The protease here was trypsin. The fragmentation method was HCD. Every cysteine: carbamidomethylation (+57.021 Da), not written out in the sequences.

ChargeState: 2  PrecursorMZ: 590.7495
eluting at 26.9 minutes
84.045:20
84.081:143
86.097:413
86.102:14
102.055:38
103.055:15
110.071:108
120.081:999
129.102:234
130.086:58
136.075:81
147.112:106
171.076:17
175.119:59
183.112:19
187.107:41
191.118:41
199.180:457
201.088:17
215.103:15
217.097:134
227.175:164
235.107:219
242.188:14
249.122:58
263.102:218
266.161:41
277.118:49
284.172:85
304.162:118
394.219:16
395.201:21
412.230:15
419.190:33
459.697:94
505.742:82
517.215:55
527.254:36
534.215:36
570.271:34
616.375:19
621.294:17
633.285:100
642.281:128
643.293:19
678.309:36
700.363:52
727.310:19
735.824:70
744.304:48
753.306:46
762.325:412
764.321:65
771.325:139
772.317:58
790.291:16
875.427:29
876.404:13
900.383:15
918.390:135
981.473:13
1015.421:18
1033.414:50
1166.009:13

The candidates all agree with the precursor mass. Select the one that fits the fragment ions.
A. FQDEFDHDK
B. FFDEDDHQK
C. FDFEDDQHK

Answer: C
b and y ion matches: 3 for A, 7 for B and 11 for C.

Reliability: 0.99
Interpreted peaks: 147.112 y1, 284.172 y2, 412.230 y3, 527.254 y4, 642.281 y5, 771.325 y6, 918.390 y7, 459.697 y7²⁺, 1033.414 y8, 517.215 y8²⁺, 263.102 b2, 129.102 y1-H2O, 130.086 y1-NH3, 266.161 y2-H2O, 394.219 y3-H2O, 395.201 y3-NH3, 753.306 y6-H2O, 900.383 y7-H2O, 1015.421 y8-H2O, 235.107 a2, 249.122 int FE-CO, 277.118 int FE, 84.045 imm E-H2O, 84.081 imm K-NH3, 102.055 imm E, 110.071 imm H, 120.081 imm F